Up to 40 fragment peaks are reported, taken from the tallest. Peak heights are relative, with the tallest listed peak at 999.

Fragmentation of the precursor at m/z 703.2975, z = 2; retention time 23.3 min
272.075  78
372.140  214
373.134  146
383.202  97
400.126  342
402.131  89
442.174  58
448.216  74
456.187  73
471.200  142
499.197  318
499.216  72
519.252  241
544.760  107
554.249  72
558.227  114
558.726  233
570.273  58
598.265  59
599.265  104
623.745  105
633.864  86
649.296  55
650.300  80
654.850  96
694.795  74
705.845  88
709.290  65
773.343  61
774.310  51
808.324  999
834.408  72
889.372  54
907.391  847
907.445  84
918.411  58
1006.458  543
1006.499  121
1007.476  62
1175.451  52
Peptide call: Y[Phospho]GVVVC[Carbamidomethyl]EADTGR
Chance of being right: 0.90
Modifications: phosphorylation on Y1 and carbamidomethylation on C6; Chemical formula: C55H89N16O23PS; Theoretical neutral mass: 1404.5745 Da; Error: +4.2 ppm; Cleavages seen: 5 of 11; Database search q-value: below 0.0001; Protein match: Mannose-1-phosphate guanylyltransferase catalytic subunit beta (GMPPB, Q9Y5P6); Position in protein: 144-155; Taxon: Homo sapiens
What each peak is:
400.126  b3
448.216  y4
471.200  a4
499.197  b4
519.252  y5
544.760  y10-NH3++
598.265  b5
808.324  y7
889.372  y8-H2O
907.391  y8
1006.458  y9

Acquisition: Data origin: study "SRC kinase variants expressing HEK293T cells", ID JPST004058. Sample organism: Homo sapiens. Sample conditions: strain: HEK293T; material: cell lysate; extract: TiO2 phosphopeptide enrichment. The digest was prepared with trypsin.